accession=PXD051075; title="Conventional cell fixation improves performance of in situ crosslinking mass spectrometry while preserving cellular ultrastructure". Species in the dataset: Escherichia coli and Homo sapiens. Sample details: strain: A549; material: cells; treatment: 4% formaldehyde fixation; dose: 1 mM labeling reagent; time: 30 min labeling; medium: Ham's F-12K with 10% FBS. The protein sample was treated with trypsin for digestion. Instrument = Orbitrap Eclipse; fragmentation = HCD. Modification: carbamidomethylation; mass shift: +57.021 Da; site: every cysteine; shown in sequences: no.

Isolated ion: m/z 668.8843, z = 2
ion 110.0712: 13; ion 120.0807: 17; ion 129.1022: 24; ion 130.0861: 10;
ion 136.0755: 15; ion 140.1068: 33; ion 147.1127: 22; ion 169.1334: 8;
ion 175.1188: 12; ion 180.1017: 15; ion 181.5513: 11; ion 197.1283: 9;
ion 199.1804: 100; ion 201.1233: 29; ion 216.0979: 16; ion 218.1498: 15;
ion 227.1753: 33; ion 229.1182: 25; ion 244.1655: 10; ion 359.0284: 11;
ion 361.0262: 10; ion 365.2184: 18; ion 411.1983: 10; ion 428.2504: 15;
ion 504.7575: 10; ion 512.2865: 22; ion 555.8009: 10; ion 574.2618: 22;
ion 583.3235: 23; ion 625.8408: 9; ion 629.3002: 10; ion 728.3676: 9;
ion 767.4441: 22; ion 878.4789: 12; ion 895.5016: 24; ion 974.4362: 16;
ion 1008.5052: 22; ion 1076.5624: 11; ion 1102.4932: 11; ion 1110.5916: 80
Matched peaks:
mz,ion
120.0807,imm. F
129.1022,y1-H2O
130.0861,y1-NH3
147.1127,y1
199.1804,a2
201.1233,y2-NH3
216.0979,int(SQ)
218.1498,y2
227.1753,b2
365.2184,y3
512.2865,y4
555.8009,y9++
583.3235,y5
767.4441,y6
878.4789,y7-NH3
895.5016,y7
1110.5916,y9
Best hit: LISQQK(+56.03)AFFAK, probability 0.90
Formula: C64H101N15O16
Theoretical neutral mass: 1335.7551 Da
Precursor mass error: -0.8 ppm
Protein: T-complex protein 1 subunit eta (CCT7, Q99832)
Position in protein: 167-177
Order taken from the database: S3-Q4